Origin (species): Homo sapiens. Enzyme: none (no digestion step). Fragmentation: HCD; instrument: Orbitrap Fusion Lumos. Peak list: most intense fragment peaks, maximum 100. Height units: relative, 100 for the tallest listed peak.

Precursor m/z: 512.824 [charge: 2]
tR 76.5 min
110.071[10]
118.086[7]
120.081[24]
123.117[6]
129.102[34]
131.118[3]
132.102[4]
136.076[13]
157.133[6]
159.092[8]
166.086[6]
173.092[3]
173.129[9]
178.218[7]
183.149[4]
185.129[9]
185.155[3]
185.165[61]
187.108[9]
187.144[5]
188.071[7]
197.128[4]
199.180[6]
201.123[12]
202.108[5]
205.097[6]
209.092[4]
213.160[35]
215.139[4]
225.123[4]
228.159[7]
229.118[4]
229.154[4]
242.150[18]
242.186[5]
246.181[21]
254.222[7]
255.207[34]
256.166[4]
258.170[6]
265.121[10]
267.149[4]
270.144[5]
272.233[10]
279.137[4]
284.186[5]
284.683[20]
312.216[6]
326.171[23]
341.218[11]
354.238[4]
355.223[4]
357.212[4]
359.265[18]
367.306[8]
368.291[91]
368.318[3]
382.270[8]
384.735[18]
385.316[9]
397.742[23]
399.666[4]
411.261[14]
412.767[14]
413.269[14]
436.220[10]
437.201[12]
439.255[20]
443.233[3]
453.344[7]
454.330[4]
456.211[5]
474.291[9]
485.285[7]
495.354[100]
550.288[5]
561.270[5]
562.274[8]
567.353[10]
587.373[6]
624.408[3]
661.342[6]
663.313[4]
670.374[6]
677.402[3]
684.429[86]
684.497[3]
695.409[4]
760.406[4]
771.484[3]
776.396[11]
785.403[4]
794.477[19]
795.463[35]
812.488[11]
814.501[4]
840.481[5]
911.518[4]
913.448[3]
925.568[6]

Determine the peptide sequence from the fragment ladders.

Precursor (2+) at m/z 512.824: neutral mass 1023.633 Da.

y series read C-terminus first; origin at water plus a proton (19.018):
y1 118.086: +99.068 = V
y2 246.181: +128.095 = K
y3 359.265: +113.084 = L/I
y4 474.291: +115.026 = D
y5 587.373: +113.082 = L/I
y6 684.429: +97.056 = P
y7 812.488: +128.059 = Q
y8 925.568: +113.080 = L/I
Whole peptide (MH+) minus the last y ion: 99.07 = V

Here is the b series, read from the N-terminus and starting from a proton (1.007):
b2 213.160: +212.153 = possibly L/I + V (order not shown)
b3 341.218: +128.058 = Q

Match = VLQPLDIKV, mass (calc.) = 1023.633 Da. The steps do not tell L from I, so the letters chosen there are not shown by the ladders.

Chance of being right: 99%
Assignments: y6 = 684.429, a2 = 185.165, b2 = 213.160, y7-NH3 = 795.463, y7-H2O++ = 397.742, PLD internal = 326.171, y2 = 246.181, PLDI internal = 439.255, y7-H2O = 794.477, y3 = 359.265, b3 = 341.218, y7 = 812.488, PLDIK internal = 567.353, y4 = 474.291, y1 = 118.086, y8 = 925.568, y5 = 587.373, y2-NH3 = 229.154, DIK internal = 357.212